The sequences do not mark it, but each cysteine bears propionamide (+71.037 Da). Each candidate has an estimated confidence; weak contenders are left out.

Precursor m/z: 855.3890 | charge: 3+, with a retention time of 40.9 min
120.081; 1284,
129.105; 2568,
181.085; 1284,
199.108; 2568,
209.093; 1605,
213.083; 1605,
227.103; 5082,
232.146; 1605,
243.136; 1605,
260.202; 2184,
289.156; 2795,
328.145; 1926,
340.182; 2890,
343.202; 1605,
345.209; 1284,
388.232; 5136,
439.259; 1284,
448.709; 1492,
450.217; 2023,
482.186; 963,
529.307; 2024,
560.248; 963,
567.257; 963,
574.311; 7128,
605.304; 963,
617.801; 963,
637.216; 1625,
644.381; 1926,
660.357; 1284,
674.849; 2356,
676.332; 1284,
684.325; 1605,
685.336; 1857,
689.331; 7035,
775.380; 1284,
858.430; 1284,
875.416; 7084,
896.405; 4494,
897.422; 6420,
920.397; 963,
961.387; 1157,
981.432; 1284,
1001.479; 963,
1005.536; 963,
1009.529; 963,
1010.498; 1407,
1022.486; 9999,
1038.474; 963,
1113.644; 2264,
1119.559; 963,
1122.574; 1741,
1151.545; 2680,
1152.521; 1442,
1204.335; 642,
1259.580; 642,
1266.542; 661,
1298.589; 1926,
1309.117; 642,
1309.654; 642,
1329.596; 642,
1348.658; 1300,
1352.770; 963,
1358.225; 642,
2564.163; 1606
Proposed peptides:
- VKDFGIDTENM(+15.99)FEFWDWVGGR [probable, 90%]
Elemental formula: C118H162N28O35S
Calculated monoisotopic mass: 2563.1478 Da
Precursor mass error: -1.0 ppm
Intensity explained: 36%
Backbone bonds with an ion: 8 of 20
Measured neutral mass: 2563.145 Da
Stretches of unproven order: V1-D3, F4-M11, V18-R21
Fragment annotation: 120.081 F immonium, 343.202 b3, 388.232 y4, 567.257 y9-H2O++, 574.311 y5, 689.331 y6, 858.430 b8-H2O, 875.416 y7, 1022.486 y8, 1151.545 y9, 1266.542 b11, 1298.589 y10, 2564.163 precursor

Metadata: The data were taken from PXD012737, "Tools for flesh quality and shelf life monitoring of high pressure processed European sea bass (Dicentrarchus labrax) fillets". Derived from Dicentrarchus labrax. Peptides were generated by digestion with trypsin. The experiment used TripleTOF 5600 as its mass spectrometer.